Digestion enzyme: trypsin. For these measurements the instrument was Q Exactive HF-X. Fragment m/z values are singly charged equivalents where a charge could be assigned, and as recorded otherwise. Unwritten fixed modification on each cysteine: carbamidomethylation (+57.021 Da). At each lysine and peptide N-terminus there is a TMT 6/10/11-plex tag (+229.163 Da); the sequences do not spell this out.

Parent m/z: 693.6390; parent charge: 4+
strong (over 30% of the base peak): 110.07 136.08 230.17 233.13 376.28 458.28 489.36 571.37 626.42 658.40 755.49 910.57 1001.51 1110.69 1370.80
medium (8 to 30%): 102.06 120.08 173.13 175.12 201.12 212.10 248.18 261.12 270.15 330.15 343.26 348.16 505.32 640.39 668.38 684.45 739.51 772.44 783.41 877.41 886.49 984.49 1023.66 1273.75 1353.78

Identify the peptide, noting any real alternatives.
LDLSNNDISSLPYSLGNLHLK (0.99)

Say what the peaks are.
[(110.07, "Imm-H"), (136.08, "Imm-Y"), (173.13, "LS-CO internal"), (201.12, "LS internal"), (230.17, "cleaved tag"), (233.13, "PY-CO internal"), (261.12, "PY internal"), (330.15, "PYS-H2O internal"), (343.26, "b1"), (348.16, "PYS internal"), (376.28, "y1"), (458.28, "b2"), (489.36, "y2"), (571.37, "b3"), (626.42, "y3"), (640.39, "b4-H2O"), (658.40, "b4"), (739.51, "y4"), (772.44, "b5"), (886.49, "b6"), (910.57, "y6"), (984.49, "b7-NH3"), (1001.51, "b7"), (1023.66, "y7"), (1110.69, "y8"), (1273.75, "y9"), (1353.78, "y10-NH3"), (1370.80, "y10")]

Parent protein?
Leucine-rich repeat-containing protein 40 (LRRC40, Q9H9A6), residues 317 to 337.

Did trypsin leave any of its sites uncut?
None.

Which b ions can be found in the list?
b1, b2, b3, b4, b5, b6 and b7.